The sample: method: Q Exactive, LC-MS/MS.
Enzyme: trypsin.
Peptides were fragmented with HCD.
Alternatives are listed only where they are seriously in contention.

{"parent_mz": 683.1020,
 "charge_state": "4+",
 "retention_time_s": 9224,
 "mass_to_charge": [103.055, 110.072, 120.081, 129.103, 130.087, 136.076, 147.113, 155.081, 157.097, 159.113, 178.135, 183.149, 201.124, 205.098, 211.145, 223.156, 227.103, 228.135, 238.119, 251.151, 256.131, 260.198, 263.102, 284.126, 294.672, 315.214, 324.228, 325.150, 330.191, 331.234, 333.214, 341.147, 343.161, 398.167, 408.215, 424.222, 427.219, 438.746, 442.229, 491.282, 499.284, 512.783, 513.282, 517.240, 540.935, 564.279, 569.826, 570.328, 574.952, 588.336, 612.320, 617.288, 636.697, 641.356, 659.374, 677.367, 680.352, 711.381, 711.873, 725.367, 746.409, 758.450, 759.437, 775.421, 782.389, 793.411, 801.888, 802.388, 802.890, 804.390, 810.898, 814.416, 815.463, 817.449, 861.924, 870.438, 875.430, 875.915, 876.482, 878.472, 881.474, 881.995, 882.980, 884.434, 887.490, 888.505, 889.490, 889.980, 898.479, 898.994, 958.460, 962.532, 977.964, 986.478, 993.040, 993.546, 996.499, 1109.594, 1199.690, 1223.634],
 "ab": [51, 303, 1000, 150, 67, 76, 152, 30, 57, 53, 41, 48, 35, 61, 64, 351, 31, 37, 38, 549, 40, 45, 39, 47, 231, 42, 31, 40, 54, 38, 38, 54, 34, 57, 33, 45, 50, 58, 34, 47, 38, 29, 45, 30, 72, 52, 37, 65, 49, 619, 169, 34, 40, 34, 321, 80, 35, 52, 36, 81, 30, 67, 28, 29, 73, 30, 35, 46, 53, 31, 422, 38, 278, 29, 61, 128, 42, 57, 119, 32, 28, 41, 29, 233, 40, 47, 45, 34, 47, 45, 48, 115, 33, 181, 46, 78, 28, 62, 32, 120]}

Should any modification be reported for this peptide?
Modifications to report: none.

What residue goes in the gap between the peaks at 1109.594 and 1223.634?
The separation is 114.040, consistent with asparagine (N) at residue mass 114.043.

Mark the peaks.
110.072 [immonium H], 120.081 [immonium F], 129.103 [y1-H2O], 130.087 [y1-NH3], 147.113 [y1], 155.081 [int. PG], 157.097 [int. GV], 205.098 [int. GF], 223.156 [int. HL-CO], 227.103 [int. PE], 228.135 [int. IN], 238.119 [int. PGT-H2O], 251.151 [int. HL], 256.131 [int. PGT], 263.102 [b2], 294.672 [y6 2+], 330.191 [y7 2+], 333.214 [y3], 341.147 [int. NPE], 343.161 [int. PGTS], 398.167 [int. PENG], 442.229 [int. PGTSV], 491.282 [y5], 540.935 [b15 3+], 570.328 [y6-H2O], 588.336 [y6], 612.320 [b11 2+], 659.374 [y7], 725.367 [b13 2+], 758.450 [y8], 782.389 [b14 2+], 801.888 [b15-H2O 2+], 802.388 [b15-NH3 2+], 802.890 [b15-NH3 2+ isotope], 810.898 [b15 2+], 815.463 [y9], 875.430 [b16-H2O 2+], 875.915 [b16-NH3 2+], 884.434 [b16 2+], 962.532 [y10], 977.964 [b18-NH3 2+], 986.478 [b18 2+], 996.499 [b9], 1109.594 [b10], 1223.634 [b11]

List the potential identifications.
FDAQGHLRAINPENGFFGVAPGTSVK (near certain)

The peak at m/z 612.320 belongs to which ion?
For m/z 612.320, the assignment is b11 2+: the first 11 residues (FDAQGHLRAIN), charge 2+.

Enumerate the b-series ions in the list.
b2, b9, b10, b11, b13, b14, b15, b16 and b18.

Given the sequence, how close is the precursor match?
We calculate m/z 683.1003, so the error is +2.5 ppm.

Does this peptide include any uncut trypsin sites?
1 left uncut: after R8.